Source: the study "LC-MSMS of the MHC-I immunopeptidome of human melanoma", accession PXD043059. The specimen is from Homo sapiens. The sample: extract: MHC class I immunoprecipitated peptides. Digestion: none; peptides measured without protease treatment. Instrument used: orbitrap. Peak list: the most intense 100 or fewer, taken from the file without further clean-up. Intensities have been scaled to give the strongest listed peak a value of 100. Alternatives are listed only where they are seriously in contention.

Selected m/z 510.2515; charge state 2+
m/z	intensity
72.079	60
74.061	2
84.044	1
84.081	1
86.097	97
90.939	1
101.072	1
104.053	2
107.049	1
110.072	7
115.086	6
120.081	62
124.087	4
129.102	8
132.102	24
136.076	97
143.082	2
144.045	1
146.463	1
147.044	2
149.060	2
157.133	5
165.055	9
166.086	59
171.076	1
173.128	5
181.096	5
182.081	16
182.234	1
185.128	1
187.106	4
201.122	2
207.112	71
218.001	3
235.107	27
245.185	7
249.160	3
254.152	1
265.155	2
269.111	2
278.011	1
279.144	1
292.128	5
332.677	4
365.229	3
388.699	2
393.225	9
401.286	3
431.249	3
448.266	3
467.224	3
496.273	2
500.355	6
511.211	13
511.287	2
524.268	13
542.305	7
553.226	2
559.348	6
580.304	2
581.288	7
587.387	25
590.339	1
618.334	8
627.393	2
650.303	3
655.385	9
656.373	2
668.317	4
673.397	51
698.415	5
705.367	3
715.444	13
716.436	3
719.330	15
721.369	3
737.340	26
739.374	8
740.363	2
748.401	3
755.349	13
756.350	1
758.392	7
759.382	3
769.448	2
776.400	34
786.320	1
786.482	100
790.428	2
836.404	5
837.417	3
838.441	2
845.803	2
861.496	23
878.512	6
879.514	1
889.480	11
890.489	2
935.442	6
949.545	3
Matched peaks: 166.09 (y1 +F), 265.16 (y2 +V), 185.13 (b2 +AL), 393.23 (b4 +AH), 524.27 (b5 +M), 581.29 (b6 +G), 668.32 (b7 +S), 755.35 (b8 +S), 650.30 (b7-H2O), 737.34 (b8-H2O), 836.40 (b9-H2O), 157.13 (a2), 365.23 (a4), 496.27 (a5), 72.08 (immonium V), 86.10 (immonium L/I), 104.05 (immonium M), 110.07 (immonium H), 120.08 (immonium F), 756.35 (b8 13C)
Matches:
1) ALAHMGSSVF - 0.99
Matched intensity: 34% | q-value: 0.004 | From protein: NPC intracellular cholesterol transporter 1 (NPC1, O15118) | Residues: 1190-1199 | Order not fixed by the main ion series: A1-L2, A3-H4